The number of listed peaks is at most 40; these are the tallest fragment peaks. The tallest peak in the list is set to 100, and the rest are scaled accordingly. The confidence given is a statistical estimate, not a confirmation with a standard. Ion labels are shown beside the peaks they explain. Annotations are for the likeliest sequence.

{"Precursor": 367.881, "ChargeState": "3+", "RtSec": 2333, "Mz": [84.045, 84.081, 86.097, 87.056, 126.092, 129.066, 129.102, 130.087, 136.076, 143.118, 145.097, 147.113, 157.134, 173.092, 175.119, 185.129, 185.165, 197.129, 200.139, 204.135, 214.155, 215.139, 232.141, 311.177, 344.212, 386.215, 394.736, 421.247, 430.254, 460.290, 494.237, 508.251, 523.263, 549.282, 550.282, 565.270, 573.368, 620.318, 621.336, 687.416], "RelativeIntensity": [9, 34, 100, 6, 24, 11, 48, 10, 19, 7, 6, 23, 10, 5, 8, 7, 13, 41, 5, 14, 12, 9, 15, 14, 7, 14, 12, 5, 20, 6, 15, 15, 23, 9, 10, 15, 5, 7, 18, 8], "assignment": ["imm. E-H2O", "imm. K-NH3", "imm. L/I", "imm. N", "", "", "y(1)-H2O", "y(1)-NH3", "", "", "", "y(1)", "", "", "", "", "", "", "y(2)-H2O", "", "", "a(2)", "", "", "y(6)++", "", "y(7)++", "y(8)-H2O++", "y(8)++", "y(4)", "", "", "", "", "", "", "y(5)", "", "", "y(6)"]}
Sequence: EIATNIKNAK
Match probability: 0.99
Other candidates: none in contention
Modifications: none; Monoisotopic mass: 1100.6190 Da; Observed mass: 1100.621 Da; Order not shown by the fragments: E1-I2, K7-A9

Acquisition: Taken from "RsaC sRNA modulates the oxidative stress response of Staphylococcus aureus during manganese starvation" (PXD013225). The origin of the sample is Staphylococcus aureus. The sample: material: cytoplasmic proteins; method: label-free nanoLC-MS/MS. The proteins were cleaved with trypsin.